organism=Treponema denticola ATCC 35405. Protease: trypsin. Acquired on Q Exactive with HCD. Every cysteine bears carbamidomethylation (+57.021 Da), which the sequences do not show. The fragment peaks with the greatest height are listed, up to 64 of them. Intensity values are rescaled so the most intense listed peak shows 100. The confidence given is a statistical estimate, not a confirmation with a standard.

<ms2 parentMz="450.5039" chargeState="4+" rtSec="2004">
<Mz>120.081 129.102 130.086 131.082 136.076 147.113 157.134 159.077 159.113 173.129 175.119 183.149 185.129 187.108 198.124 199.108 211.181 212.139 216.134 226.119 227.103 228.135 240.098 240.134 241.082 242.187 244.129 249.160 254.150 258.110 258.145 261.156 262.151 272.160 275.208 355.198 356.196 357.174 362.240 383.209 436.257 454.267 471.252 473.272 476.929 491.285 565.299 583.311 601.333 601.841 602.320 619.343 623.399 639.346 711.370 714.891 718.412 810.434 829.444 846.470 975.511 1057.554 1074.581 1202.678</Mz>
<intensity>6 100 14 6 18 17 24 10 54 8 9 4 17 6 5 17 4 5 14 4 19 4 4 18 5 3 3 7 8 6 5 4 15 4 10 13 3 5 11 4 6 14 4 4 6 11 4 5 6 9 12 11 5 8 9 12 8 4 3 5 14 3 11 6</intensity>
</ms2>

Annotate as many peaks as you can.
y1 = 147.113, y2 = 275.208, y3 = 362.240, y4 = 491.285, y5 = 619.343, y6 = 718.412, y7 = 846.470, y8 = 975.511, y9 = 1074.581, y10 = 1202.678, y10++ = 601.841, y12++ = 714.891, y12+++ = 476.929, b2 = 185.129, b3 = 272.160, y1-H2O = 129.102, y1-NH3 = 130.086, y4-H2O = 473.272, y5-H2O = 601.333, y5-NH3 = 602.320, y7-NH3 = 829.444, y9-NH3 = 1057.554, b3-H2O = 254.150, a2 = 157.134, int ASV-H2O = 240.134, int ASV = 258.145, int PEK = 355.198, int QVQ = 356.196, int VPEK = 454.267, int PEKVE = 583.311, int PEKVEQ = 711.370

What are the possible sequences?
IASVPEKVEQVQESKK [confident]